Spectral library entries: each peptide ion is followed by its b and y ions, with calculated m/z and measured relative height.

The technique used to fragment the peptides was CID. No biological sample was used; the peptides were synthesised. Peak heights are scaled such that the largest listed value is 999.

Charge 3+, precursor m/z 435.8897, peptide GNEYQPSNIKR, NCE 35
172.072	150	b2
265.674	10	y4(2+)
301.114	130	b3
309.190	10	y5(2+)
357.716	999	y6(2+)
421.746	420	y7(2+)
464.178	50	b4
503.277	939	y8(2+)
567.799	999	y9(2+)
592.236	50	b5
714.426	20	y6

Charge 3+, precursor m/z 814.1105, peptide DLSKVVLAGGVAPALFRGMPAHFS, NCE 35
253.118	10	y2
316.150	30	b3
373.668	10	y7(2+)
390.177	100	y3
413.755	10	b8(2+)
442.266	10	b9(2+)
444.245	60	b4
451.719	10	y8(2+)
461.214	30	y4
470.777	40	b10(2+)
520.311	20	b11(2+)
525.253	170	y9(2+)
543.314	200	b5
555.830	40	b12(2+)
558.267	340	y5
581.795	20	y10(2+)
604.356	60	b13(2+)
617.313	10	y11(2+)
639.874	40	b14(2+)
642.382	180	b6
665.840	280	y12(2+)
689.308	40	y6
696.417	70	b15(2+)
701.358	270	y13(2+)
746.329	90	y7
750.893	70	y14(2+)
755.466	480	b7
769.951	220	b16(2+)
779.403	739	y15(2+)
826.503	180	b8
843.433	579	y17(2+)
848.001	110	b17(2+)
876.512	40	b18(2+)
883.525	130	b9
899.975	629	y18(2+)
902.430	70	y8
940.546	210	b10
942.032	350	b19(2+)
949.509	999	y19(2+)
990.559	60	b20(2+)
999.043	599	y20(2+)
1026.077	460	b21(2+)
1039.615	110	b11
1049.499	110	y9
1063.091	40	y21(2+)
1094.607	240	b22(2+)
1106.607	30	y22(2+)
1110.652	170	b12
1162.583	40	y10
1168.141	20	b23(2+)
1233.620	20	y11
1278.742	10	b14
1330.672	300	y12
1401.710	70	y13

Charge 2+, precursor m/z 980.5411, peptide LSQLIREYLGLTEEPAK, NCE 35
315.203	282	y3
329.182	24	b3
442.266	24	b4
444.245	129	y4
502.282	24	b8(2+)
555.350	59	b5
558.824	47	b9(2+)
560.798	24	y10(2+)
573.288	71	y5
587.335	47	b10(2+)
625.319	12	y11(2+)
643.877	35	b11(2+)
674.336	353	y6
694.401	59	b12(2+)
703.370	35	y12(2+)
711.451	129	b6
758.922	71	b13(2+)
759.912	47	y13(2+)
787.420	82	y7
816.454	94	y14(2+)
823.443	94	b14(2+)
840.494	165	b7
844.441	400	y8
871.970	129	b15(2+)
880.483	106	y15(2+)
907.488	129	b16(2+)
923.999	106	y16(2+)
957.525	223	y9
1003.557	188	b8
1116.641	447	b9
1120.589	106	y10
1173.663	141	b10
1249.631	82	y11
1286.747	505	b11
1387.794	188	b12
1405.732	71	y12
1516.837	458	b13
1518.816	118	y13
1631.900	12	y14
1645.880	999	b14
1813.969	59	b16